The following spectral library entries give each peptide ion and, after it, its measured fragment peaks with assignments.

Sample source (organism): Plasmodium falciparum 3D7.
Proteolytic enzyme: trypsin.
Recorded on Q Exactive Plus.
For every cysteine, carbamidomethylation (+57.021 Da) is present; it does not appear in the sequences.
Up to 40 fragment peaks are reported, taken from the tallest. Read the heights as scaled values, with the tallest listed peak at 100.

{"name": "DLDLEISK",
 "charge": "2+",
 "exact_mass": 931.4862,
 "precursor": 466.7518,
 "peaks": [[120.081, 3], [129.103, 8, "y1-H2O"], [130.087, 3, "y1-NH3"], [131.082, 2], [132.081, 2], [136.076, 4], [138.092, 2], [141.102, 5], [147.113, 6, "y1"], [156.102, 4], [159.079, 2], [159.092, 2], [183.113, 7], [184.097, 2], [187.087, 1], [199.181, 2], [201.124, 100, "a2"], [215.139, 2, "internal LE-CO"], [216.114, 2], [216.135, 3, "y2-H2O"], [229.119, 21, "b2"], [234.145, 17, "y2"], [243.134, 3, "internal LE"], [278.114, 1], [330.167, 1, "internal EIS"], [344.146, 5, "b3"], [347.229, 10, "y3"], [358.161, 15, "internal DLE"], [390.215, 2], [443.251, 1, "internal LEIS"], [458.263, 3, "y4-H2O"], [471.246, 3, "internal LDLE"], [476.272, 7, "y4"], [558.276, 2], [574.340, 1], [589.357, 12, "y5"], [648.340, 1], [675.384, 3], [686.374, 2, "y6-H2O"], [704.384, 40, "y6"]]}
Chance of being right: 99%

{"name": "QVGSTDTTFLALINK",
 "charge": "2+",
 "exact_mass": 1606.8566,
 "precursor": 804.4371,
 "peaks": [[101.071, 25, "a1"], [104.053, 15], [110.072, 29], [120.081, 60, "Imm-F"], [129.103, 49, "y1-H2O"], [130.086, 16, "y1-NH3"], [136.076, 45], [147.113, 30, "y1"], [171.077, 19], [173.129, 25], [175.120, 15], [182.129, 22], [183.113, 71], [187.145, 20], [200.140, 100, "a2"], [201.124, 27], [211.109, 20, "b2-NH3"], [228.135, 32, "b2"], [244.129, 15, "y2-NH3"], [261.157, 69, "y2"], [337.151, 15], [374.241, 37, "y3"], [487.325, 29, "y4"], [558.365, 35, "y5"], [590.316, 52], [629.299, 17], [671.446, 20, "y6"], [733.371, 17], [795.434, 61, "p-H2O++"], [797.399, 27], [818.520, 21, "y7"], [896.466, 42], [919.572, 23, "y8"], [926.538, 15], [927.541, 15], [1020.619, 18, "y9"], [1103.536, 16, "b11-H2O"], [1135.641, 25, "y10"], [1236.683, 17, "y11"], [1380.742, 51, "y13"]]}
Chance of being right: 99%

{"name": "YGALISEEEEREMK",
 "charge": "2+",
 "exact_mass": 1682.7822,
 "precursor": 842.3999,
 "peaks": [[129.100, 8], [130.084, 4, "y1-NH3"], [136.074, 14, "Imm-Y"], [147.111, 8, "y1"], [193.095, 3, "a2"], [199.181, 5], [221.092, 37, "b2"], [242.150, 11, "internal GAL"], [278.154, 10, "y2"], [292.130, 73, "b3"], [293.129, 3], [355.235, 8, "internal GALI"], [360.193, 7], [377.219, 28, "a4"], [405.214, 33, "b4"], [473.280, 6], [490.304, 10, "a5"], [518.300, 7, "b5"], [563.299, 8, "y4"], [583.756, 5, "y9++"], [640.297, 8, "y10++"], [692.344, 8, "y5"], [696.841, 9, "y11++"], [703.824, 3, "b12++"], [732.358, 7, "y12++"], [760.867, 6, "y13++"], [821.384, 8, "y6"], [833.396, 5, "p-H2O++"], [950.427, 16, "y7"], [951.418, 4], [1038.412, 9], [1079.471, 15, "y8"], [1148.487, 8, "y9-H2O"], [1151.507, 4], [1166.503, 100, "y9"], [1279.588, 41, "y10"], [1324.669, 4], [1392.672, 8, "y11"], [1406.646, 6, "b12"], [1537.676, 4, "b13"]]}
Chance of being right: 99%

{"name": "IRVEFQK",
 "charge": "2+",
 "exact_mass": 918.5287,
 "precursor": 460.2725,
 "peaks": [[101.072, 19, "Imm-Q"], [102.056, 11, "Imm-E"], [110.072, 11], [120.081, 41, "Imm-F"], [129.103, 100, "y1-H2O"], [130.087, 40, "y1-NH3"], [136.076, 91], [147.113, 53, "y1"], [149.045, 11], [167.056, 17], [199.181, 26], [207.113, 20], [225.043, 25], [226.044, 10], [231.096, 10], [239.095, 23], [240.135, 17], [253.166, 20, "b2-NH3"], [257.162, 9, "y2-H2O"], [258.145, 19, "y2-NH3"], [276.168, 8], [299.062, 14], [309.193, 9], [310.176, 8], [331.698, 28], [451.759, 26, "p-NH3++"], [470.310, 9, "a4"], [498.305, 64, "b4"], [565.340, 9], [617.379, 21, "a5"], [645.373, 52, "b5"], [662.395, 44], [684.303, 10], [691.362, 16], [745.436, 18, "a6"], [746.429, 14], [755.338, 8], [773.433, 43, "b6"], [774.426, 31], [791.445, 12]]}
Chance of being right: 95%

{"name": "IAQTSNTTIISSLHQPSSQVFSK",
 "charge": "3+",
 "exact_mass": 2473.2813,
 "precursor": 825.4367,
 "peaks": [[101.072, 62, "Imm-Q"], [110.072, 16, "Imm-H"], [129.103, 28, "y1-H2O"], [147.113, 10, "y1"], [157.134, 40, "a2"], [183.077, 9], [185.093, 11, "internal PS"], [185.129, 43, "b2"], [200.104, 23, "internal AQ"], [212.103, 12, "internal QT-H2O"], [230.114, 13, "internal QT"], [234.145, 25, "y2"], [313.187, 33, "b3"], [381.214, 29, "y3"], [386.168, 10], [414.235, 10, "b4"], [499.252, 14, "internal PSSQV"], [572.791, 10, "y10++"], [716.366, 17, "b7"], [752.384, 11], [758.058, 20], [772.907, 22, "y14++"], [782.397, 10], [829.452, 18, "y15++"], [879.459, 100, "y8"], [879.976, 23, "y16++"], [930.499, 19, "b9"], [987.520, 20, "y18++"], [990.493, 17, "y9-NH3"], [1007.520, 18, "y9"], [1031.040, 38, "y19++"], [1073.055, 12, "y20-NH3++"], [1081.562, 59, "y20++"], [1137.082, 20, "y21-NH3++"], [1144.578, 27, "y10"], [1181.114, 11, "y22++"], [1283.661, 10], [1344.694, 9, "y12"], [1431.724, 21, "y13"], [1544.814, 16, "y14"]]}
Chance of being right: 99%